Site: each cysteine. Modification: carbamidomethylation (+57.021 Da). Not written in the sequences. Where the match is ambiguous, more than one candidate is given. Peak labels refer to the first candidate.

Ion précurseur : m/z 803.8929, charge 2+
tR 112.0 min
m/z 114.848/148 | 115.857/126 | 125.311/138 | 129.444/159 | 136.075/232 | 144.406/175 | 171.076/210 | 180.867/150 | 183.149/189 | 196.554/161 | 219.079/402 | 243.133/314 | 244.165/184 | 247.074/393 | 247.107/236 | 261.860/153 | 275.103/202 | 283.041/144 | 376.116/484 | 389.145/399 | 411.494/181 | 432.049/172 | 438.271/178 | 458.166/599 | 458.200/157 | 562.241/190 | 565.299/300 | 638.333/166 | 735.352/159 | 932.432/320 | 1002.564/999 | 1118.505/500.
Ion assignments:
1002.564	y9
458.166	b4-H2O
389.145	b3
565.299	y5
247.107	a2
136.075	immonium Y
275.103	b2
438.271	internal PIQV
Candidate peptides:
1) [Gln->pyro-Glu]-QYNSEPIQVMSISK [very likely]
PTMs: cyclisation to pyroglutamate on the N-terminus
Formula: C70H111N17O24S
Calculated mass: 1605.7709 Da
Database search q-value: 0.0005
Neutral mass: 1605.771 Da
Residues whose order the peaks leave open: Q1-Y2, S4-E5, P6-V9, M10-K14

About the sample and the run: organism=Sparus aurata. Sample details: material: liver; trial: hypoxia; time: 48 h. Proteins were proteolysed with trypsin. Analysis was carried out on Q Exactive.